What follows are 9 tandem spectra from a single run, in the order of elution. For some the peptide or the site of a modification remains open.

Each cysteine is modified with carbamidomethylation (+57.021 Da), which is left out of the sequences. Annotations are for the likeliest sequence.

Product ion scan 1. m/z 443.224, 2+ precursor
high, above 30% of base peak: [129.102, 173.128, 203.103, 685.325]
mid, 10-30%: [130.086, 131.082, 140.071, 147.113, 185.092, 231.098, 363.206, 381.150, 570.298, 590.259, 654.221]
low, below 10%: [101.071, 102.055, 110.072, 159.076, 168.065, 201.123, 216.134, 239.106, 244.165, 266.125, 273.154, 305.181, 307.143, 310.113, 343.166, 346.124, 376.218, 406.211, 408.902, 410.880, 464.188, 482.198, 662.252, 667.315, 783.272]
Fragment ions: y1 +K (147.113), y3 +TG (305.181), y4 +A (376.218), y6 +GH (570.298), y7 +D (685.325), y7^2+ (343.166), b2 +SI (201.123), y1-18 (129.102), y1-17 (130.086), y7-18 (667.315), a2 (173.128), internal TG-28 (131.082), internal TG (159.076), internal GHA (266.125), internal DGH (310.113), internal DGHA (381.150), Imm-H (110.072)
Candidate: SIDGHATGK
Match probability: 99%

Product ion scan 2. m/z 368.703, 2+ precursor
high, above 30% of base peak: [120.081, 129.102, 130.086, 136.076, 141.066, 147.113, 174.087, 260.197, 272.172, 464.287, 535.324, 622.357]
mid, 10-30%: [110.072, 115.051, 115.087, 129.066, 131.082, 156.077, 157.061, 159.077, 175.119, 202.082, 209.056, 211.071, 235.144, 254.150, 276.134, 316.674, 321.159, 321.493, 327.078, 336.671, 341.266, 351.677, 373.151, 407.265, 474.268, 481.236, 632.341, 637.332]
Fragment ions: y1 +K (147.113), y2 +I (260.197), y3 +F (407.265), y4 +G (464.287), y5 +A (535.324), y6 +S (622.357), b2 +NS (202.082), y1-18 (129.102), y1-17 (130.086), a2 (174.087), internal AG (129.066), internal SA-28 (131.082), internal SA-18 (141.066), internal SA (159.077), internal AGF (276.134), Imm-F (120.081)
Candidate: NSAGFIK
Match probability: 99%

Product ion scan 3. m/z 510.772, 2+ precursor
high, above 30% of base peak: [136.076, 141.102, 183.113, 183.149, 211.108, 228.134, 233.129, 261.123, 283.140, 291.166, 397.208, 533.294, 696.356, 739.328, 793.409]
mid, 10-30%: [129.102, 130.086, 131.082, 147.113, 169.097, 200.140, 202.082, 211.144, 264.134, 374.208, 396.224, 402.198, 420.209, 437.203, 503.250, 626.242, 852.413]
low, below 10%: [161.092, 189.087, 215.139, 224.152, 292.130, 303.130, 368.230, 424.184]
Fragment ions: y1 +K (147.113), y3 +SG (291.166), y4 +E (420.209), y5 +I (533.294), y6 +Y (696.356), y7 +P (793.409), y7^2+ (397.208), b2 +LN (228.134), y1-18 (129.102), y1-17 (130.086), y4-18 (402.198), b2-17 (211.108), a2 (200.140), internal PY-28 (233.129), internal PY (261.123), internal PYI (374.208), internal PYIE (503.250), Imm-Y (136.076)
Candidate: LNPYIESGK
Match probability: 99%

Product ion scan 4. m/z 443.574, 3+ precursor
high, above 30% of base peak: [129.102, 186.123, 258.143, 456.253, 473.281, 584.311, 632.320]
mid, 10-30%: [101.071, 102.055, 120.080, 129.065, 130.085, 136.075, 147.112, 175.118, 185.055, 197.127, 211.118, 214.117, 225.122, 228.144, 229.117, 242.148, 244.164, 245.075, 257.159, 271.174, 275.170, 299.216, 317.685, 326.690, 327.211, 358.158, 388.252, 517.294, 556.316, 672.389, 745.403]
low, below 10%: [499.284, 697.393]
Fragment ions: y1 +K (147.112), y2 +Q (275.170), y3 +L (388.252), y4 +E (517.294), y5 +D (632.320), y6 +L (745.403), b2 +AR (228.144), b3 +V (327.211), b4 +E (456.253), b5 +Q (584.311), b6 +L (697.393), y1-18 (129.102), y1-17 (130.085), y2-18 (257.159), y2-17 (258.143), y4-18 (499.284), b2-17 (211.118), a3 (299.216), a5 (556.316), internal VE (229.117), internal QL (242.148), internal DE (245.075), internal LDE (358.158), Imm-Q (101.071), Imm-E (102.055)
Candidate: ARVEQLDELQK
Match probability: 90%

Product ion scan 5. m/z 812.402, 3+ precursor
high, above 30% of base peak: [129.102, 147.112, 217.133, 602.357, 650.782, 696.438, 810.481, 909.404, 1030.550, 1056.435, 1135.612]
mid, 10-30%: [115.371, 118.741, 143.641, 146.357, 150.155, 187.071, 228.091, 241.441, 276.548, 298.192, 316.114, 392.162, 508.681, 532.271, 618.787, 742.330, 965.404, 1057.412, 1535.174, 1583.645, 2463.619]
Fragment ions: y1 +K (147.112), y8 (909.404), y9 +M(+15.99) (1056.435), y11^2+ +PF (650.782), b7 (696.438), b9 +GG (810.481), b13 (1135.612), y1-18 (129.102), y5-64 (532.271), y11-64^2+ (618.787), internal PFM(+15.99) (392.162)
Candidate: KIGQVAVGGPGGNPFM(+15.99)GQQM(+15.99)SSQK
Match probability: 90%

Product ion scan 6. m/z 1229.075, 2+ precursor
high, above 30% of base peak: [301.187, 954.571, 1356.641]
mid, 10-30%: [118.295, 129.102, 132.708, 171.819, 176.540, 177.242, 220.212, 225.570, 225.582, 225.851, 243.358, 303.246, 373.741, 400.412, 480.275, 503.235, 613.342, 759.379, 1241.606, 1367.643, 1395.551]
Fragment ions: y3 +PGK (301.187), y12 (1241.606), y13 +D (1356.641), y1-18 (129.102)
Candidate: GTGTANQCPTIDGGSETFSFKPGK
Match probability: 60%
Other contenders: something unlisted (confidence 40%)

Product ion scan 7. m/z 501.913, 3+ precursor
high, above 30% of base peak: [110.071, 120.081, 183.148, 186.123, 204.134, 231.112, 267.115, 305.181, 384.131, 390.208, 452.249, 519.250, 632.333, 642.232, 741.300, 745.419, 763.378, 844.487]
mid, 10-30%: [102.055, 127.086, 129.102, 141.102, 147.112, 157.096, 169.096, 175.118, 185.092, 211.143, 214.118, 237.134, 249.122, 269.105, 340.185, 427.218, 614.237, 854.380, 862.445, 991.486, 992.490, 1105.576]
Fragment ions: y1 +R (175.118), y3 +TN (390.208), y4 +E (519.250), y5 +I (632.333), y6 +I (745.419), y7 +V (844.487), b5-18 (642.232), b6-18 (741.300), b7-18 (854.380), a1 (102.055), a2 (249.122), internal HV (237.134), internal MH (269.105), internal DMH (384.131), Imm-H (110.071), Imm-F (120.081)
Candidate: EFDMHVIIETNR
Match probability: 99%

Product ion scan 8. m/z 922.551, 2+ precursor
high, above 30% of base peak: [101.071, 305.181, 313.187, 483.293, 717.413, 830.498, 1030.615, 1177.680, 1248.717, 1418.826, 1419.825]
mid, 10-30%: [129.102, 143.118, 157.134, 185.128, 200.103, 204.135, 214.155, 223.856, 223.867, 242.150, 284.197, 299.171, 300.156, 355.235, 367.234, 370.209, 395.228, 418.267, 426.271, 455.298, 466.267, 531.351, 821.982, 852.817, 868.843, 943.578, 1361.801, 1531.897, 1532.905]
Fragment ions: y2 +GK (204.135), y3 +T (305.181), y4 +I (418.267), y5 +I (531.351), y7 +GE (717.413), y8 +I (830.498), y9 +L (943.578), y10 +S (1030.615), y11 +F (1177.680), y12 +A (1248.717), y13 +I (1361.801), y14 +G (1418.826), y15 +L (1531.897), b2 +LA (185.128), b3 +Q (313.187), b4 +L (426.271), b5 +G (483.293), y1-18 (129.102), b5-17 (466.267), a2 (157.134), a5 (455.298), internal AQ (200.103), internal QL-28 (214.155), internal QL (242.150), internal LGI (284.197), internal QLG (299.171), internal IGE (300.156), internal LGIA (355.235), internal AQLG (370.209), Imm-Q (101.071), y14 iso1 (1419.825), y15 iso1 (1532.905)
Candidate: LAQLGIAFSLIGEIITGK
Match probability: 99%

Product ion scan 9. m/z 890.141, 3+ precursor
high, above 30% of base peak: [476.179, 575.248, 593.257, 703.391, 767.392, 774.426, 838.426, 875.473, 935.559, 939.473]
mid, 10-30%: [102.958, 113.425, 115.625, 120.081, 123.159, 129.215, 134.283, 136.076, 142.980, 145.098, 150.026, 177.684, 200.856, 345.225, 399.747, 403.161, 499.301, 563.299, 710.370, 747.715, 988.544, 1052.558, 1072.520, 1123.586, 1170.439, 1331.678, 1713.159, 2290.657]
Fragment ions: y3 +IGR (345.225), y5 +AM(+15.99) (563.299), y6 +F (710.370), y7 +G (767.392), y8 +A (838.426), y9 +T (939.473), y10 +I (1052.558), y11 +A (1123.586), b6 (593.257), b14 (1331.678), y5-64 (499.301), y7-64 (703.391), y8-64 (774.426), y9-64 (875.473), b5-18 (476.179), b6-18 (575.248), Imm-F (120.081), Imm-Y (136.076)
Candidate: YGDGTVPLSLSLGALTAITAGFAM(+15.99)IGR
Match probability: 90%

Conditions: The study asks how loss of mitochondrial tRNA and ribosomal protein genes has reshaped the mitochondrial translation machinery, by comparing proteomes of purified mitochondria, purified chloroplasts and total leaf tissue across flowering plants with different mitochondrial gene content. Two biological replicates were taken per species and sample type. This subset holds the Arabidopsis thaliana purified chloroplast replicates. Recorded for this sample: organism: Arabidopsis thaliana; strain: Col-0; material: purified chloroplasts from rosette leaves; time: about 9 weeks after sowing; medium: potting mix, short day (10 h light); extract: PreOmics iST lysis, S-trap tryptic digest. Protein digestion was performed with trypsin. Fragmentation was carried out by HCD, with Q Exactive HF as the instrument.